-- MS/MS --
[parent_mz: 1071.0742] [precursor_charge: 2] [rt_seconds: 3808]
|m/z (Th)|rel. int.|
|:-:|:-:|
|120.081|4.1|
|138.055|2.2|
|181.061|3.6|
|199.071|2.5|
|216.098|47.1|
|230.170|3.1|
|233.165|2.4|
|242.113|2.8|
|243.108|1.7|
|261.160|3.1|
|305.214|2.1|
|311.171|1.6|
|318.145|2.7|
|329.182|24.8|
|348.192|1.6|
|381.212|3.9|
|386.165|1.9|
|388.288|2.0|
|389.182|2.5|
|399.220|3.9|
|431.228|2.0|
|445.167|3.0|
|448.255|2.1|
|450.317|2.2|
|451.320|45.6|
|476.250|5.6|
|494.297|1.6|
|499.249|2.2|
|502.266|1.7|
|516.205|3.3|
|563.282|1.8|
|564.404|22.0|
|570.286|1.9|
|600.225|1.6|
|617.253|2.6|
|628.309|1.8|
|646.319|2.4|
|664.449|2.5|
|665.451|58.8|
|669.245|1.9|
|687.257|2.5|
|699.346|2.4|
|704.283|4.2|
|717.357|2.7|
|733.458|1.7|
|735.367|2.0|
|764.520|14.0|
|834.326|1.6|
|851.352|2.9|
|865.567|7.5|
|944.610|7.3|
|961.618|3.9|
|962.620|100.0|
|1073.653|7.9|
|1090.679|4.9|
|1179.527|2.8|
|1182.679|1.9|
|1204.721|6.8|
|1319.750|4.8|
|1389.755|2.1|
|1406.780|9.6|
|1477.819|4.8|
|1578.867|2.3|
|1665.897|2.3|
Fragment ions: 451.320: y1, 564.404: y2, 665.451: y3, 764.520: y4, 865.567: y5, 962.620: y6, 1090.679: y7, 1204.721: y8, 1319.750: y9, 1406.780: y10, 1477.819: y11, 1578.867: y12, 1665.897: y13, 216.098: b2, 329.182: b3, 476.250: b4, 563.282: b5, 735.367: b7, 1179.527: b11, 944.610: y6-18, 1073.653: y7-17, 1389.755: y10-17, 199.071: b2-17, 311.171: b3-18, 646.319: b6-18, 717.357: b7-18, 448.255: a4, 233.165: internal-IF-28, 243.108: internal-NQ, 261.160: internal-IF, 348.192: internal-IFS, 399.220: internal-PTVT, 445.167: internal-SDNQ, 120.081: F immonium, 305.214: whole tag
Candidate sequences: {"SQIFSTASDNQPTVTIK(+304.21)": "99%"}
Chemical formula: C87[13C]7H154N22[15N]2O32
Monoisotopic mass: 2140.1337 Da
Mass error: +0.1 ppm
Matched intensity: 85%
Source protein: Endoplasmic reticulum chaperone BiP (Hspa5, P06761)
Residues: 448-464
Observed mass: 2140.134 Da
Order not fixed by the main ion series: S1-Q2

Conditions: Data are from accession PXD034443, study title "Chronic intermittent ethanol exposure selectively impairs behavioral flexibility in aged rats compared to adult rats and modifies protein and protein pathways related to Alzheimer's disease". Sample from Rattus norvegicus. Cleavage enzyme: trypsin. Which instrument? Q Exactive HF.